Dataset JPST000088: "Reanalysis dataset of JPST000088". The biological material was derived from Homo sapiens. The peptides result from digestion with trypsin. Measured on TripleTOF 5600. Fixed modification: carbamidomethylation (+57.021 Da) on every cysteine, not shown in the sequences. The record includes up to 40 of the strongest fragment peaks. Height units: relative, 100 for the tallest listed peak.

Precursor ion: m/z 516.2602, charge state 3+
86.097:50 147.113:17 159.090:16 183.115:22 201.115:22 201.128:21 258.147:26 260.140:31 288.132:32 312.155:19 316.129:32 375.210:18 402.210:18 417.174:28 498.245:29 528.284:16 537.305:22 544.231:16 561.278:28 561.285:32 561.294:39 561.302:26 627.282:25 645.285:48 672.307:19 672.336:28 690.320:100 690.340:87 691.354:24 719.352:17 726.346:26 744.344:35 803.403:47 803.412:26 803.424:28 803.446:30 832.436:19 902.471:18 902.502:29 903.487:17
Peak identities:
690.340: y6
86.097: immonium L/I
645.285: b5
744.344: b6
288.132: int TW
316.129: int WE
561.285: y5
260.140: int TW-28
498.245: b4-18
417.174: int TWE
803.412: y7
258.147: y2-18
726.346: b6-18
627.282: b5-18
672.307: y6-18
312.155: b3-18
402.210: y7(2+)
902.471: y8
147.113: y1
159.090: immonium W
528.284: int WEVL
Peptide matches:
  EVTWEVLEGEVEK | 0.90
PTMs: none; Chemical formula: C69H107N15O25; Theoretical neutral mass: 1545.7563 Da; Mass error: +1.6 ppm; Bond coverage: 5 of 12; Protein: Lupus La protein (SSB, P05455); Organism: Homo sapiens